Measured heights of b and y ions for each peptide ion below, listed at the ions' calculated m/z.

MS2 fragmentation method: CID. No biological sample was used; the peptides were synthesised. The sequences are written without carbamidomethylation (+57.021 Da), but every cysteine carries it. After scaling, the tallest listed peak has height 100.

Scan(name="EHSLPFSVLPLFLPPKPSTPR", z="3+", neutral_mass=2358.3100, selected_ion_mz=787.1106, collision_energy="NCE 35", Mz=[267.109, 354.141, 440.256, 449.227, 467.225, 557.304, 675.401, 684.372, 711.346, 731.943, 824.993, 879.505, 898.527, 947.053, 992.589, 994.056, 1003.596, 1010.531, 1047.112, 1349.794], rel_int=[3, 2, 4, 8, 2, 1, 6, 2, 1, 3, 4, 9, 4, 100, 3, 2, 13, 1, 27, 3], label=["b2+", "b3+", "y8++", "b8++", "b4+", "y5+", "y12++", "b12++", "b6+", "y13++", "y15++", "y8+", "y16++", "y17++", "y9+", "b18++", "y18++", "b9+", "y19++", "y12+"])

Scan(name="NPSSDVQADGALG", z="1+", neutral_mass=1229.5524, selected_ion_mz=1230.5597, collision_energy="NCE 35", Mz=[501.194, 600.262, 631.305, 728.321, 730.373, 799.358, 914.385, 932.432, 971.406, 1019.464, 1042.444, 1116.517, 1155.528], rel_int=[2, 5, 7, 13, 2, 11, 22, 3, 9, 5, 63, 18, 100], label=["b5+", "b6+", "y7+", "b7+", "y8+", "b8+", "b9+", "y10+", "b10+", "y11+", "b11+", "y12+", "b12+"])

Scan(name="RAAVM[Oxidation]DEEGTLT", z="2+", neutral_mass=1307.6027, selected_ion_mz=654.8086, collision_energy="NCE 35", Mz=[233.150, 398.251, 520.261, 538.737, 545.286, 595.280, 789.356, 911.366, 918.399, 975.420, 1076.468], rel_int=[7, 2, 9, 46, 9, 100, 7, 4, 11, 4, 41], label=["y2+", "b4+", "y5+", "b10++", "b5+", "b11++", "b7+", "y8+", "b8+", "b9+", "b10+"])

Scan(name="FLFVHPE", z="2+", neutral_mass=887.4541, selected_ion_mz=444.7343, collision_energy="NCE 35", Mz=[245.113, 261.160, 314.658, 322.681, 371.200, 382.172, 408.228, 481.241, 507.297, 628.309, 644.355, 741.408], rel_int=[6, 35, 1, 3, 2, 5, 8, 13, 1, 100, 4, 4], label=["y2+", "b2+", "y5++", "b5++", "y6++", "y3+", "b3+", "y4+", "b4+", "y5+", "b5+", "b6+"])

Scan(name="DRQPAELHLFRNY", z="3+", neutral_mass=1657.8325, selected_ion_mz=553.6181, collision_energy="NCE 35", Mz=[272.135, 349.167, 400.194, 405.709, 425.222, 452.225, 474.238, 481.764, 530.780, 568.284, 599.294, 604.315, 630.330, 682.365, 697.326, 712.378, 739.387, 810.410, 849.437, 947.469, 962.521], rel_int=[3, 3, 8, 3, 62, 12, 81, 88, 16, 7, 73, 5, 10, 4, 75, 100, 7, 58, 19, 1, 1], label=["b2+", "b6++", "b3+", "b7++", "y6++", "y3+", "b8++", "y7++", "b9++", "b5+", "y4+", "b10++", "y10++", "b11++", "b6+", "y5+", "b12++", "b7+", "y6+", "b8+", "y7+"])

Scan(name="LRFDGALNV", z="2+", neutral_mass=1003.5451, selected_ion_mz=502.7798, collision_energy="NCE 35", Mz=[232.129, 270.192, 330.677, 345.213, 387.219, 416.250, 417.261, 444.240, 473.272, 532.288, 588.299, 589.309, 660.346, 735.367, 773.430, 887.473], rel_int=[39, 6, 1, 13, 11, 1, 2, 75, 3, 11, 1, 3, 43, 7, 100, 27], label=["y2+", "b2+", "b6++", "y3+", "b7++", "y4+", "b3+", "b8++", "y5+", "b4+", "y6+", "b5+", "b6+", "y7+", "b7+", "b8+"])

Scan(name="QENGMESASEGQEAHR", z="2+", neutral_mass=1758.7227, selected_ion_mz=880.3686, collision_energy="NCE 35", Mz=[383.215, 512.258, 536.244, 560.213, 689.256, 694.797, 697.338, 751.818, 776.288, 816.339, 826.380, 847.325, 913.412, 984.449, 1071.481, 1200.524], rel_int=[25, 25, 12, 25, 25, 12, 50, 75, 25, 75, 62, 50, 100, 50, 62, 62], label=["y3+", "y4+", "y10++", "b5+", "b6+", "y13++", "y6+", "y14++", "b7+", "y15++", "y7+", "b8+", "y8+", "y9+", "y10+", "y11+"])

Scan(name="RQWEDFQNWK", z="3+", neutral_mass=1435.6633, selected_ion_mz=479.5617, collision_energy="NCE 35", Mz=[147.113, 224.121, 236.127, 285.167, 288.150, 300.648, 333.192, 358.162, 361.685, 419.198, 431.696, 447.235, 471.246, 495.725, 552.747, 575.294, 576.759, 600.289, 645.786, 715.316, 722.362, 837.389, 862.384, 966.432], rel_int=[7, 1, 19, 31, 8, 45, 13, 27, 48, 37, 62, 73, 100, 32, 24, 89, 45, 33, 25, 49, 26, 40, 5, 2], label=["y1+", "y3++", "b3++", "b2+", "y4++", "b4++", "y2+", "b5++", "y5++", "y6++", "b6++", "y3+", "b3+", "b7++", "b8++", "y4+", "y8++", "b4+", "b9++", "b5+", "y5+", "y6+", "b6+", "y7+"])

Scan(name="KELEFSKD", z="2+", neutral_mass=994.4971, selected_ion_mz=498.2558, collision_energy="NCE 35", Mz=[258.145, 262.140, 313.145, 349.172, 367.690, 369.687, 371.229, 431.737, 434.208, 625.283, 647.340, 734.372, 738.367, 862.467, 867.409], rel_int=[16, 26, 3, 17, 3, 3, 19, 32, 8, 33, 30, 100, 61, 24, 96], label=["b2+", "y2+", "y5++", "y3+", "b6++", "y6++", "b3+", "b7++", "y7++", "y5+", "b5+", "b6+", "y6+", "b7+", "y7+"])

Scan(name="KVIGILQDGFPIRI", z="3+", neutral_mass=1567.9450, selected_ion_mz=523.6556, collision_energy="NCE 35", Mz=[249.674, 288.203, 312.726, 323.208, 341.255, 376.755, 398.276, 401.287, 409.232, 434.269, 462.779, 473.261, 498.340, 511.360, 529.803, 536.313, 584.840, 614.856, 624.444, 641.382, 645.408, 671.398, 702.430, 719.432, 720.932, 752.503, 817.457, 867.530, 924.551, 1071.620], rel_int=[25, 5, 1, 5, 5, 5, 2, 5, 2, 6, 8, 5, 100, 36, 5, 33, 1, 4, 6, 3, 7, 4, 7, 6, 1, 3, 12, 2, 4, 8], label=["y4++", "y2+", "b6++", "y5++", "b3+", "b7++", "b4+", "y3+", "y7++", "b8++", "b9++", "y8++", "y4+", "b5+", "y9++", "b10++", "b11++", "y11++", "b6+", "b12++", "y5+", "y12++", "y6+", "b13++", "y13++", "b7+", "y7+", "b8+", "b9+", "b10+"])

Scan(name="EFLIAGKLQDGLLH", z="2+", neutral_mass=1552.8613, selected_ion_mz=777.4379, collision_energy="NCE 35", Mz=[269.161, 277.118, 380.224, 382.245, 390.202, 398.222, 439.266, 462.269, 490.780, 503.286, 526.298, 554.293, 558.308, 574.324, 582.840, 586.819, 631.345, 639.382, 643.361, 682.352, 699.903, 712.917, 759.440, 795.436, 872.524, 923.531, 980.552, 1000.583, 1051.589, 1115.609, 1164.674, 1172.631, 1277.758, 1285.715, 1398.799], rel_int=[16, 14, 2, 5, 22, 2, 33, 5, 4, 8, 9, 14, 4, 14, 31, 5, 10, 31, 5, 19, 23, 44, 73, 23, 41, 21, 74, 13, 100, 41, 22, 7, 4, 19, 53], label=["y2+", "b2+", "b7++", "y3+", "b3+", "y7++", "y4+", "y8++", "y9++", "b4+", "y10++", "y5+", "b10++", "b5+", "y11++", "b11++", "b6+", "y12++", "b12++", "y6+", "b13++", "y13++", "b7+", "y7+", "b8+", "y8+", "y9+", "b9+", "y10+", "b10+", "y11+", "b11+", "y12+", "b12+", "b13+"])

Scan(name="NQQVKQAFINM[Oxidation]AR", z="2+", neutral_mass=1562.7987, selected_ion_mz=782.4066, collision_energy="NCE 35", Mz=[243.109, 371.167, 470.236, 507.234, 547.792, 598.331, 620.318, 661.356, 725.385, 726.389, 767.387, 797.426, 838.424, 944.495, 966.483, 1057.579, 1094.578, 1193.646, 1321.704], rel_int=[14, 43, 43, 33, 10, 5, 33, 14, 5, 24, 52, 10, 67, 10, 100, 14, 81, 29, 14], label=["b2+", "b3+", "b4+", "y4+", "y9++", "b5+", "y5+", "y11++", "y12++", "b6+", "y6+", "b7+", "y7+", "b8+", "y8+", "b9+", "y9+", "y10+", "y11+"])